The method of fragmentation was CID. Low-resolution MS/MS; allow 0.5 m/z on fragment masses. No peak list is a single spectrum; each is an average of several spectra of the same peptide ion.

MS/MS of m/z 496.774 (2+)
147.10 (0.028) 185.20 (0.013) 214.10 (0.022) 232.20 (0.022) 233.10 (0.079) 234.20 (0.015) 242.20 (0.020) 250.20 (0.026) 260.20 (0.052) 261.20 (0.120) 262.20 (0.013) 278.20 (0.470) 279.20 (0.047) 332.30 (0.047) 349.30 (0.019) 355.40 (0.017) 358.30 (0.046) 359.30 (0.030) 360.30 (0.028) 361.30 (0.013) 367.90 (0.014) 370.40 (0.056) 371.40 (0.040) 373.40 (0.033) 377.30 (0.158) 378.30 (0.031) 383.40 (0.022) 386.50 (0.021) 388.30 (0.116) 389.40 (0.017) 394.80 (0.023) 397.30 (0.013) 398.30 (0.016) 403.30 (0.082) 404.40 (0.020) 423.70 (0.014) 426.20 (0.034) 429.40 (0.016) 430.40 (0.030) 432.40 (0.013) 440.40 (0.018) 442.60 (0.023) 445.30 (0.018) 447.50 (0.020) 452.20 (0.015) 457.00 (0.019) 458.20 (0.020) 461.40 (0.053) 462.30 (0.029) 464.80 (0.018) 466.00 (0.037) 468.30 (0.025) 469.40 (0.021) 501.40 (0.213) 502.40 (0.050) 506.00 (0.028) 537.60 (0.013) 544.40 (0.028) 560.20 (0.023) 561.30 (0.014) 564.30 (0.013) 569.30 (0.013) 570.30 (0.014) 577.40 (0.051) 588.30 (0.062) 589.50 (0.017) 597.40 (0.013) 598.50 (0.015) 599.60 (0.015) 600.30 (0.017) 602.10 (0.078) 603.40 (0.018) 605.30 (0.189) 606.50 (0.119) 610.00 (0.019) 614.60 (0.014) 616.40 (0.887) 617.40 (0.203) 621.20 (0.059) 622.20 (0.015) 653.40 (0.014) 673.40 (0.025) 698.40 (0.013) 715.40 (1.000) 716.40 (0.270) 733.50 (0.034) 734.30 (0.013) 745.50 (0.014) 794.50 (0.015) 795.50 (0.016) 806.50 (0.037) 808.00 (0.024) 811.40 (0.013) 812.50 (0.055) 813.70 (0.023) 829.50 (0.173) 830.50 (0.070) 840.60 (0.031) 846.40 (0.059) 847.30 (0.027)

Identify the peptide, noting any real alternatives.
YNVDIQIK
Est. probability: 0.99

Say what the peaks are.
147.10 [y1]; 250.20 [a2]; 261.20 [b2-NH3]; 278.20 [b2]; 377.30 [b3]; 378.30 [b3 13C]; 388.30 [y3]; 389.40 [y3 13C]; 501.40 [y4]; 502.40 [y4 13C]; 588.30 [b5-NH3]; 605.30 [b5]; 616.40 [y5]; 617.40 [y5 13C]; 715.40 [y6]; 733.50 [b6]; 812.50 [y7-NH3]; 829.50 [y7]; 830.50 [y7 13C]; 846.40 [b7]; 847.30 [b7 13C]

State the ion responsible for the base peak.
The peak at m/z 715.40 is y6: the last 6 residues (VDIQIK), charge 1+.